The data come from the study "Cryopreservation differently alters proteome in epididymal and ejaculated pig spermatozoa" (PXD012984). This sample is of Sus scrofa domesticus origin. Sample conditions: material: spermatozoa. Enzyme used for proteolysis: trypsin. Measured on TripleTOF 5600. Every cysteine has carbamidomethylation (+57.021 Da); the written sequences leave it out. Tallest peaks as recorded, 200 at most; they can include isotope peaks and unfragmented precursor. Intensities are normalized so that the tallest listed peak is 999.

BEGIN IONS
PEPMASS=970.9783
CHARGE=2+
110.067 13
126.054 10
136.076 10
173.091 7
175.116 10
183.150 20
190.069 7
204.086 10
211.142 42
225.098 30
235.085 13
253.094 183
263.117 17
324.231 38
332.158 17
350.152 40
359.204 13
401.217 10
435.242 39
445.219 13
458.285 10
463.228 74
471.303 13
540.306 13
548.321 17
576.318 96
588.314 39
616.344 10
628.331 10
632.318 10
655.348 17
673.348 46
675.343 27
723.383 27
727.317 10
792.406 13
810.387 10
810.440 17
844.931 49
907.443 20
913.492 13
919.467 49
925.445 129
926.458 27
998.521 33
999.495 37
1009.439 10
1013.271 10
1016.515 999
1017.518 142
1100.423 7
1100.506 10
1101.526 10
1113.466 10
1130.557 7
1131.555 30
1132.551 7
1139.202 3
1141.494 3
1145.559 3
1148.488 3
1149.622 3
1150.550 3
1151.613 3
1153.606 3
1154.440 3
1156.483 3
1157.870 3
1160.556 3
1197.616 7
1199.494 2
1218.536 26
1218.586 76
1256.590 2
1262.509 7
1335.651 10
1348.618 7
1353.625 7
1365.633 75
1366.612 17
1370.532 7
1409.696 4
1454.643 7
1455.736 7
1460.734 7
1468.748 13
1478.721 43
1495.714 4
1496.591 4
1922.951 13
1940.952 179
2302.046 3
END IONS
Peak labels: 588.31 y5, 675.34 y6 +S, 919.47 y8 +PF, 1016.52 y9 +P, 1131.56 y10 +D, 1218.59 y11 +S, 1365.63 y12 +F, 1478.72 y13 +L, 844.93 y15^2 +PL, 253.09 b2 +DH, 350.15 b3 +P, 463.23 b4 +L, 576.32 b5 +L, 723.38 b6 +F, 925.45 b8 +SD, 1353.63 b12, 998.52 y9-H2O, 999.50 y9-NH3, 1348.62 y12-NH3, 1460.73 y13-H2O, 235.09 b2-H2O, 445.22 b4-H2O, 792.41 b7-H2O, 907.44 b8-H2O, 1101.53 b10-H2O, 1335.65 b12-H2O, 225.10 a2, 548.32 a5, 1940.95 p, 324.23 int(PLL), 1017.52 y9 isotope, 1132.55 y10 isotope
Sequence: DHPLLFSDPPFSPTTNR (very high)
Monoisotopic mass: 1939.9428 Da; Precursor mass error: -0.4 ppm; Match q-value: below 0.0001; Protein match: Actin like 9 (ACTL9, A0A4X1VLN3); Species: Sus scrofa; Precursor neutral mass: 1939.942 Da; Stretches of unproven order: D1-H2, P10-F11, P13-R17